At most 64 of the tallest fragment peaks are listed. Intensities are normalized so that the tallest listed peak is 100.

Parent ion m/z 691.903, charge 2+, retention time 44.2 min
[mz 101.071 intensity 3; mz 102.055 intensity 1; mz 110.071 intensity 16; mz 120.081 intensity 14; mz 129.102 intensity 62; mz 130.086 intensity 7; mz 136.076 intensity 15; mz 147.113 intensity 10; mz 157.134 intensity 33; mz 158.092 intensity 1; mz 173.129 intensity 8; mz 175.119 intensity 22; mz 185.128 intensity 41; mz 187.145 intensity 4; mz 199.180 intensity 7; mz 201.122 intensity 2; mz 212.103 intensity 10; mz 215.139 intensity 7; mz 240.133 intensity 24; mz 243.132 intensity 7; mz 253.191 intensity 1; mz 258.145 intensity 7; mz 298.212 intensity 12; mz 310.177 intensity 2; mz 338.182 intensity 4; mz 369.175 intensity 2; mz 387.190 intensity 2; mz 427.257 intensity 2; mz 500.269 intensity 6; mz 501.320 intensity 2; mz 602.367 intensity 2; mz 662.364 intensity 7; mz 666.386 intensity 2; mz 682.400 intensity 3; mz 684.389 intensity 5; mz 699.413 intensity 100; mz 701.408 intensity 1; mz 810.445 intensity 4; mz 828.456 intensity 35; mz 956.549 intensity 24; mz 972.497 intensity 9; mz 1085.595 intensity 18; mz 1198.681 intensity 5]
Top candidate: ALLEKEPTGGLVR (99%)
Molecular formula: C61H107N17O19 | Calculated mass: 1381.7929 Da | Backbone bonds with an ion: 8 of 12 | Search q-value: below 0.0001 | Order not fixed by the main ion series: A1-L2, G9-V12
Ion assignments:
175.119,y1
501.320,y5
602.367,y6
699.413,y7
828.456,y8
956.549,y9
1085.595,y10
1198.681,y11
185.128,b2
298.212,b3
427.257,b4
684.389,b6
158.092,y1-NH3
810.445,y8-H2O
666.386,b6-H2O
157.134,a2
215.139,int LE-CO
240.133,int EK-H2O
243.132,int LE
258.145,int EK
369.175,int EKE-H2O
387.190,int EKE
500.269,int LEKE
102.055,immonium E

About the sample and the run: Organism: Arabidopsis thaliana. Sample details: strain: Col-0; material: roots; treatment: naphthyl acetic acid; dose: 5 µM; time: 3 days after treatment (17 days growth); medium: 0.3x Murashige and Skoog, 1% sucrose, liquid; extract: anti-GFP co-immunoprecipitation of crosslinked microsomes. Digestion was done with trypsin. Acquisition instrument: Q Exactive.